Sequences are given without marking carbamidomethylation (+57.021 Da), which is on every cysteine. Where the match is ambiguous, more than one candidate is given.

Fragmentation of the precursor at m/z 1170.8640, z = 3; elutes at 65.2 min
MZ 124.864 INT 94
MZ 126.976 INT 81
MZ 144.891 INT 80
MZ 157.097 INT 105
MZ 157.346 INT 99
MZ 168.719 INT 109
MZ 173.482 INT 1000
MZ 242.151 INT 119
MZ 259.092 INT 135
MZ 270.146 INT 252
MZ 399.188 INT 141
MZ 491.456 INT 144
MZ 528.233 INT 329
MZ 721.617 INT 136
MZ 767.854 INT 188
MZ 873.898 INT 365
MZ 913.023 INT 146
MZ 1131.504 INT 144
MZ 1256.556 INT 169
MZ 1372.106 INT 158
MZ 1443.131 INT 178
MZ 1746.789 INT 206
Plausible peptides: {"[+42.0106]-AGVEEVAASGSHLNGDLDPDDREEGAASTAEEAAK": "possible, 60%"}
Assignments: a3 at 242.151, b3 at 270.146, b4 at 399.188, b5 at 528.233, y15^2+ at 767.854, y17^2+ at 873.898, y17 at 1746.789

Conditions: The sample comes from Homo sapiens. The proteins were cleaved with trypsin. What were the spectra measured on? Orbitrap Fusion.